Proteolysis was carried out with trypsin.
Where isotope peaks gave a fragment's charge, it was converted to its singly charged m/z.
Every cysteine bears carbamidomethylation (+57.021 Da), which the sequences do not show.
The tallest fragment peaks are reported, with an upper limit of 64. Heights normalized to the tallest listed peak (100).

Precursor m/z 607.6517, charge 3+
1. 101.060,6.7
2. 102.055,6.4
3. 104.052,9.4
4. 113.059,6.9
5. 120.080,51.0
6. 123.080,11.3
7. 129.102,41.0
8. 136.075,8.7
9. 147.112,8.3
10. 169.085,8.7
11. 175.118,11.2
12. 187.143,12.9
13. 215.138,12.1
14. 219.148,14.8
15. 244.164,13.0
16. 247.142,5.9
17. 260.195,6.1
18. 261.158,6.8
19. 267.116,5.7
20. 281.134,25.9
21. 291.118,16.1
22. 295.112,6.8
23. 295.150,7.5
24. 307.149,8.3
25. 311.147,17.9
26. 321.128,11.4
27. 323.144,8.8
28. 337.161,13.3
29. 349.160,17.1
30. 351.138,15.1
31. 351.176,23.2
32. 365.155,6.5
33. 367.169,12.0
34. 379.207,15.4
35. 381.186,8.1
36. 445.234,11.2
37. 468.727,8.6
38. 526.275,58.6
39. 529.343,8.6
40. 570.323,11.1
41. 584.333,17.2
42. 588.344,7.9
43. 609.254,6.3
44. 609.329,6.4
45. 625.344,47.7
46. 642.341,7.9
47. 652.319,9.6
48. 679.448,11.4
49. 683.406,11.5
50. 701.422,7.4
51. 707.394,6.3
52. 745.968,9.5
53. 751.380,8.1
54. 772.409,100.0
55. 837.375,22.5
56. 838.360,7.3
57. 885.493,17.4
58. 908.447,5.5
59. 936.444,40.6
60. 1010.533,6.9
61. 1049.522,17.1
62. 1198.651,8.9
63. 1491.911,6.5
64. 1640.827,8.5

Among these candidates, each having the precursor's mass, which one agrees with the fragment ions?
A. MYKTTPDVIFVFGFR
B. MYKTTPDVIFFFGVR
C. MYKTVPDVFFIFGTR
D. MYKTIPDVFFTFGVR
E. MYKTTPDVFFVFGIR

Answer: A

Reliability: confident, 99%
Matched peaks:
M immonium	104.05
F immonium	120.08
Y immonium	136.08
y1	175.12
internal FV-CO	219.15
internal FV	247.14
internal IF	261.16
a2	267.12
b2	295.11
y3	379.21
b8(2+)	468.73
y4	526.28
y5	625.34
y6	772.41
b7	837.38
y7	885.49
a8	908.45
b8	936.44
b9	1049.52